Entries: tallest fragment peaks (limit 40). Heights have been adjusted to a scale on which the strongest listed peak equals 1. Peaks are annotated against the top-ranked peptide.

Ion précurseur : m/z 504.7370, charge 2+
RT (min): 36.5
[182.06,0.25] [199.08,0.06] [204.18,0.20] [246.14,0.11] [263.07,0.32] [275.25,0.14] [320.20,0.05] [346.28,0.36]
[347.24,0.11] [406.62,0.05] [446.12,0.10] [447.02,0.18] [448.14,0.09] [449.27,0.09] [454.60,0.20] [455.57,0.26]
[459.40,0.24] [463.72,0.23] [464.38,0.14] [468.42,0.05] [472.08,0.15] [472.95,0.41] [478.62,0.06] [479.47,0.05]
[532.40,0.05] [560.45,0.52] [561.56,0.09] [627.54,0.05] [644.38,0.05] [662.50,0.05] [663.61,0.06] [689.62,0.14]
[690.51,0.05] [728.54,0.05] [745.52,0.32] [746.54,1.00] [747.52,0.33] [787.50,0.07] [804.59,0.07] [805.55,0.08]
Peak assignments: y2 +GK = 204.18, y3 +A = 275.25, y4 +A = 346.28, y5 +I = 459.40, y6 +T = 560.45, y7 +Q[+0.9840] = 689.62, y8 +G = 746.54, b2 +DM[+15.9949] = 263.07, b3 +G = 320.20, b4 +Q[+0.9840] = 449.27, b8 = 805.55, y8-H2O = 728.54, b2-NH3 = 246.14, b5-H2O = 532.40, b8-H2O = 787.50, y6 isotope = 561.56, y7 isotope = 690.51, y8 isotope = 747.52
Rank 1: DM[+15.9949]GQ[+0.9840]TIAAGK (prob. 0.98)
Mods: oxidation on M2 and deamidation on Q4; Share of listed intensity explained: 56%; Backbone bonds with an ion: 7 of 9; Observed mass: 1007.459 Da; Stretches of unproven order: D1-M2, G9-K10

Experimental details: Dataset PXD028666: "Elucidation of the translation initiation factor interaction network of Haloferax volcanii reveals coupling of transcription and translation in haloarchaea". Species: Haloferax volcanii. Sample details: material: cytoplasmic extract, nickel affinity eluate; extract: His6-tag co-affinity isolation, tryptic digest. The peptides result from digestion with trypsin. Acquisition: CID on LTQ Orbitrap Velos. MS2 resolution: low (0.5 m/z tolerance).